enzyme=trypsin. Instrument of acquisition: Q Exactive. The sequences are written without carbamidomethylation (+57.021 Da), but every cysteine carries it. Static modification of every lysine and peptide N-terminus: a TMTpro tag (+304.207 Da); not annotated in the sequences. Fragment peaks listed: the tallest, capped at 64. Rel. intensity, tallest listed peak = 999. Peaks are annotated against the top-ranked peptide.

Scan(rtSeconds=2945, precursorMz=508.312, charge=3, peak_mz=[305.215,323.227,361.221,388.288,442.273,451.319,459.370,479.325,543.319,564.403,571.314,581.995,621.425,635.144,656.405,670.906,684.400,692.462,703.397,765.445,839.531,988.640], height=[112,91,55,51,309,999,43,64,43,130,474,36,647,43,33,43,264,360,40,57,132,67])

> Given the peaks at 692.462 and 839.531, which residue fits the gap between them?
Here the gap is 147.069, a match for phenylalanine (F) with its residue mass of 147.068.

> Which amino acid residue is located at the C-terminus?
K, lysine.

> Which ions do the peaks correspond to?
451.319 [y1], 564.403 [y2], 621.425 [y3], 692.462 [y4], 839.531 [y5], 361.221 [y7 3+], 442.273 [b1], 571.314 [b2], 684.400 [b3], 543.319 [a2], 656.405 [a3], 305.215 [cleaved tag]

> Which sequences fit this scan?
HELFAGIK (confident)